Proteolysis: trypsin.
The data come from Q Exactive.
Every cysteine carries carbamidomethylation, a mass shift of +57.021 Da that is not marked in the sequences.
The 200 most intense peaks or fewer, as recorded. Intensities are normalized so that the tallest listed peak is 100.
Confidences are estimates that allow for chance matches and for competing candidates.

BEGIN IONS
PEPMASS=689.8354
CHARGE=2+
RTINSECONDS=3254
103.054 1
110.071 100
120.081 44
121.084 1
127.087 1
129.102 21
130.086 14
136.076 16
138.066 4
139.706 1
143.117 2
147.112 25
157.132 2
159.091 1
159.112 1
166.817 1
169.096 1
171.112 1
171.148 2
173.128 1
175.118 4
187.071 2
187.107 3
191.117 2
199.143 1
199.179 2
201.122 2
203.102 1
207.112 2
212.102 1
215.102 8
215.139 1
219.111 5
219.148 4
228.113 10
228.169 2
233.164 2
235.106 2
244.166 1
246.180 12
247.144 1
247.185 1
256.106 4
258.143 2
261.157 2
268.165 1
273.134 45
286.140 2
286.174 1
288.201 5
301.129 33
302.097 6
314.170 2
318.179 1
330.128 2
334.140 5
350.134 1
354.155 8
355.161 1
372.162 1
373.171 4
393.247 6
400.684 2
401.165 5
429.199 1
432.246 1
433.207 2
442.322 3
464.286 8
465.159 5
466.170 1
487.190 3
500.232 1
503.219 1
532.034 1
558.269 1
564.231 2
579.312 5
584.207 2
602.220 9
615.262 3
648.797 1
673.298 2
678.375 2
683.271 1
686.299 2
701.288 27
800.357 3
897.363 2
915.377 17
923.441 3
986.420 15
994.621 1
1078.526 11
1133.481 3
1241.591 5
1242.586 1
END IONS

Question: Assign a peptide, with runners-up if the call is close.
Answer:
* HYADDVVDAFVK (0.99)

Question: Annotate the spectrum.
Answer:
* 147.112 = y1
* 246.180 = y2
* 393.247 = y3
* 464.286 = y4
* 579.312 = y5
* 678.375 = y6
* 1078.526 = y10
* 1241.591 = y11
* 301.129 = b2
* 372.162 = b3
* 487.190 = b4
* 602.220 = b5
* 701.288 = b6
* 800.357 = b7
* 400.684 = b7++
* 915.377 = b8
* 986.420 = b9
* 1133.481 = b10
* 129.102 = y1-H2O
* 130.086 = y1-NH3
* 228.169 = y2-H2O
* 354.155 = b3-H2O
* 584.207 = b5-H2O
* 683.271 = b6-H2O
* 897.363 = b8-H2O
* 273.134 = a2
* 171.148 = int. VV-CO
* 187.071 = int. AD
* 187.107 = int. DV-CO
* 191.117 = int. AF-CO
* 199.143 = int. VV
* 207.112 = int. YA-CO
* 215.102 = int. DV
* 219.111 = int. AF
* 219.148 = int. FV-CO
* 235.106 = int. YA
* 247.144 = int. FV
* 286.140 = int. VDA
* 302.097 = int. ADD
* 314.170 = int. DVV
* 318.179 = int. AFV
* 330.128 = int. DDV
* 334.140 = int. DAF
* 350.134 = int. YAD
* 401.165 = int. ADDV
* 429.199 = int. DDVV
* 433.207 = int. VDAF
* 465.159 = int. YADD
* 110.071 = H immonium
* 120.081 = F immonium
* 136.076 = Y immonium
* 121.084 = F immonium isotope
* 247.185 = y2 isotope
* 355.161 = b3-H2O isotope
* 1242.586 = y11 isotope